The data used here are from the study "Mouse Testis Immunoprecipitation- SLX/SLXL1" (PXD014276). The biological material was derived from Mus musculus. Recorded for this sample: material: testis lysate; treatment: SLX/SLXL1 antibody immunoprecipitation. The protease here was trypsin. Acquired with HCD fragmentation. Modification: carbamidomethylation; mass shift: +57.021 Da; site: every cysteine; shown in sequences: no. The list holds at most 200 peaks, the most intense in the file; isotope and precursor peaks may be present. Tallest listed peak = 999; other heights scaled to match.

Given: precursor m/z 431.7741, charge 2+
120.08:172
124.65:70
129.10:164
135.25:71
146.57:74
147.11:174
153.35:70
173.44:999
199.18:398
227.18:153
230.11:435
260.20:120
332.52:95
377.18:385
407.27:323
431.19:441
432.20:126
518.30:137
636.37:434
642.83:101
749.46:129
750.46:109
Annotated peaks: {"147.11": "y1", "260.20": "y2", "407.27": "y3", "636.37": "y5", "227.18": "b2", "129.10": "y1-H2O", "518.30": "y4-NH3", "199.18": "a2", "230.11": "int TQ", "377.18": "int TQF", "120.08": "F immonium"}
Best match: LLTQFLK (almost certain)
Modifications: none | Formula: C42H71N9O10 | Error: +1.5 ppm | Bonds covered: 4 of 6 | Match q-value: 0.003